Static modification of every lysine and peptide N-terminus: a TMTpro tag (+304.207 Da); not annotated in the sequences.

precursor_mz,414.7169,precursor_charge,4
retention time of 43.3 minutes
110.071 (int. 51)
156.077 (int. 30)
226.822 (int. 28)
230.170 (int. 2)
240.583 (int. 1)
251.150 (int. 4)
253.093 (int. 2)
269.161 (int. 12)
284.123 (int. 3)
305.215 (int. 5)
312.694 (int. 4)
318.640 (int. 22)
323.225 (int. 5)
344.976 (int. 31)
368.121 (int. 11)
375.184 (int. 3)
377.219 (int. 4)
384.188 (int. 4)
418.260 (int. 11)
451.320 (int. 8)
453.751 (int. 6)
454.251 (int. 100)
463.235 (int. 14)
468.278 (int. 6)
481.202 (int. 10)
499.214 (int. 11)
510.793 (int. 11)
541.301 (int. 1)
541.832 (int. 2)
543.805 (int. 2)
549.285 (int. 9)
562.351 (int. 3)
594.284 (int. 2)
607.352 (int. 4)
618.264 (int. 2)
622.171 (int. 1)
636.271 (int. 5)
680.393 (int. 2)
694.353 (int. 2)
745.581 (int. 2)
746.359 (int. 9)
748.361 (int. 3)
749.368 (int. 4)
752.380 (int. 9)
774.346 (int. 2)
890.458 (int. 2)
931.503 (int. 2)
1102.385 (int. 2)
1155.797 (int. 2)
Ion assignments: 110.071 is immonium H | 156.077 is y1 | 251.150 is y2-H2O | 253.093 is internal HD | 269.161 is y2 | 284.123 is internal PAD | 305.215 is intact tag | 312.694 is b2^2 | 318.640 is y5^2 | 368.121 is internal HDD | 375.184 is y6^2 | 384.188 is y3 | 454.251 is b5^2 | 463.235 is b9^3 | 468.278 is b1 | 481.202 is y4-H2O | 499.214 is y4 | 510.793 is b6^2 | 607.352 is b2-NH3 | 618.264 is y5-H2O | 636.271 is y5 | 694.353 is b9^2
ID: YRPADIHDDLH (0.99)
Modified residues: only the fixed ones
Chemical formula: C67[13C]7H111N19[15N]2O22
Theoretical neutral mass: 1654.8388 Da
Precursor error: -0.2 ppm
Bonds covered: 8 of 10
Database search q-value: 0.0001
From protein: Putative secreted protein (Bd0323, Q6MQX9)
Species: Bdellovibrio bacteriovorus
Observed mass: 1654.838 Da

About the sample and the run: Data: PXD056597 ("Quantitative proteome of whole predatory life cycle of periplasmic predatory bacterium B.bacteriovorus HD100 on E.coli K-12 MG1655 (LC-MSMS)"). The material is from Bdellovibrio bacteriovorus HD100. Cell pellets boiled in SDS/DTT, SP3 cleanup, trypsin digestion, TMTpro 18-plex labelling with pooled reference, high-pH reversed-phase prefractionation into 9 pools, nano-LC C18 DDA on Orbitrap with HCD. Recorded for this sample: strain: HD100 and K-12 MG1655; material: cell pellet; genotype: wild type; medium: Ca/HEPES buffer. The digesting enzyme was trypsin. Spectrometer: Orbitrap Fusion Lumos.